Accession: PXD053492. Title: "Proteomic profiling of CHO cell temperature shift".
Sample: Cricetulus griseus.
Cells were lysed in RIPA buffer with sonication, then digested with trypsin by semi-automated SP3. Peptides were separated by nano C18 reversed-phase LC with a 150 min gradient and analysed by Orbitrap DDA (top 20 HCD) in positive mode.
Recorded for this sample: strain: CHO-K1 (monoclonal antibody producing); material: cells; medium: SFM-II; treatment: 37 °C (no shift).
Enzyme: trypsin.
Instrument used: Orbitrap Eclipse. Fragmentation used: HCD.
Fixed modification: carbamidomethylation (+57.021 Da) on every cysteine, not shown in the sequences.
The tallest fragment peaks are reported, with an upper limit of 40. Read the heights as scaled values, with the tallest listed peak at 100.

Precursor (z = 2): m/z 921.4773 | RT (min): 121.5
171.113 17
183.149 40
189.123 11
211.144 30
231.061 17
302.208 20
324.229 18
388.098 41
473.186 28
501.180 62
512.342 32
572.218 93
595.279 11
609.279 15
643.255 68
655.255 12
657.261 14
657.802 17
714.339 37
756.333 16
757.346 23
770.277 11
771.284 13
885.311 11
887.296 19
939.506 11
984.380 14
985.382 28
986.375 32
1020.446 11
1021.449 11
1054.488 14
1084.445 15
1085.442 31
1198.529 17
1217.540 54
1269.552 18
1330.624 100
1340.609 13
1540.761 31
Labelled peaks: 189.123 -> y2+ +GL; 302.208 -> y3+ +L; 512.342 -> y5+ +PI; 1054.488 -> b10+; 1217.540 -> b11+ +Y; 609.279 -> b11++; 1330.624 -> b12+ +L; 714.339 -> b13++ +P; 1540.761 -> b14+ +I; 171.113 -> y2-H2O+; 324.229 -> int(LPI)
Rank 1: IASDSSLNHEYLPILGL
Match probability: 0.85
Also possible: anything else 0.15
Modifications: none
Formula: C83H132N20O27
Precursor error: -9.2 ppm
Protein match: Aspartate aminotransferase (Got1, G3GZZ0)
Protein positions: 61-77
Taxon: Cricetulus griseus